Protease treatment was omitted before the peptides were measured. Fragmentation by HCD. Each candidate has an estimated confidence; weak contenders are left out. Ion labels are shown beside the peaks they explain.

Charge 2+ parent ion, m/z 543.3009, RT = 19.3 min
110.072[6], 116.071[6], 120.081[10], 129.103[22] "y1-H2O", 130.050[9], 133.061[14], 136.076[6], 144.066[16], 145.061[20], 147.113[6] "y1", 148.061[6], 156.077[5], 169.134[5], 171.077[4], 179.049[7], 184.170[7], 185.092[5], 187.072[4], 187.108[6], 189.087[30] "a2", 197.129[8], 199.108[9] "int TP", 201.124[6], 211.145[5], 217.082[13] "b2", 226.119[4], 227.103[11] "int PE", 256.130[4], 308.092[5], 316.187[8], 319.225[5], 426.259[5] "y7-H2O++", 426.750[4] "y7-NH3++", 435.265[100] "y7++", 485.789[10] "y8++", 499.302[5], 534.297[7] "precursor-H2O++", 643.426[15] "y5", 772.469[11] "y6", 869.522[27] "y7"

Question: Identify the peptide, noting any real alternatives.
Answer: DTPENLRLK
Match probability: 0.99
Lower-ranked matches: none found

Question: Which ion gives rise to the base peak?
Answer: Ion: y7++. m/z: 435.265. Corresponds to the last 7 residues (PENLRLK), charge 2+.

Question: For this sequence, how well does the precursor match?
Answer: The error is -0.4 ppm, given a calculated m/z of 543.3011.